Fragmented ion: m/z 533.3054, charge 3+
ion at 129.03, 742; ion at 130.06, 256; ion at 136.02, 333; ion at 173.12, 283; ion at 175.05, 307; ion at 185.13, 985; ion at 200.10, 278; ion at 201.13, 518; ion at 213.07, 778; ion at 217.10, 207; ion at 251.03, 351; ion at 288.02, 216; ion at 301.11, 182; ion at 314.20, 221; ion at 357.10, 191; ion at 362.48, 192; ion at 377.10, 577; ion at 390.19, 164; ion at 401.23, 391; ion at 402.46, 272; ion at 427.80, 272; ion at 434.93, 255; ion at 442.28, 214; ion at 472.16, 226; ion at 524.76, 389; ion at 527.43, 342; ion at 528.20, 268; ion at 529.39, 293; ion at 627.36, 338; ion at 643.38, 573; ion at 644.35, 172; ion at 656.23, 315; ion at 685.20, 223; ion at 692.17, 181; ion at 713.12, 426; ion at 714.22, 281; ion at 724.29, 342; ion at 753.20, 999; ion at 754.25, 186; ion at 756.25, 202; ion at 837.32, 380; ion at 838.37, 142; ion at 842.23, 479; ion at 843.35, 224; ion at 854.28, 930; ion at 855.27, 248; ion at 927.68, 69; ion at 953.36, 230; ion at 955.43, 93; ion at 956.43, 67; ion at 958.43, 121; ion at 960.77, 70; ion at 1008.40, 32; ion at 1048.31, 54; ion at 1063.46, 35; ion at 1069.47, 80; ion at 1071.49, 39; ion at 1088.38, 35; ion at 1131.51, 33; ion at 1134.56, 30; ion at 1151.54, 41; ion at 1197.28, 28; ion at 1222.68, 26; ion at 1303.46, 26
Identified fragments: 175.05: y1 +R | 288.02: y2 +I | 401.23: y3 +L | 201.13: y3²⁺ | 529.39: y4 +K | 643.38: y5 +N | 136.02: b2²⁺ +IR | 842.23: b7 | 955.43: b8 +I | 1069.47: b9 +N | 656.23: b11²⁺ +KL | 357.10: b6²⁺ or a3 | 527.43: precursor-H2O³⁺ | 644.35: y5 iso1 | 843.35: b7 iso1 | 956.43: b8 iso1
Peptide: IRDVNDEINKLIR
Confidence: secure
Precursor mass error: -0.2 ppm; Explained intensity: 26%; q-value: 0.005; Protein match: Pre-mRNA-splicing factor ISY1 homolog (isy1.L, Q6GQ78); Position in protein: 70-82

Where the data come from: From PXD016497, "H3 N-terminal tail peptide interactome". Taxonomy: Xenopus laevis. Streptavidin beads carrying biotinylated H3.3 tail peptides incubated with interphase or mitotic egg extracts, washed, on-bead trypsin/LysC digestion, C18 StageTip desalting; RSLCnano nanoLC coupled to an Orbitrap Fusion Tribrid; Sequest HF search (Proteome Discoverer). The sample: material: egg extract; extract: biotinylated H3.3 N-terminal tail peptide pull-down, streptavidin beads. Digestion was done with trypsin. These are HCD spectra. Fragments were measured at unit resolution, so match them within 0.5 m/z.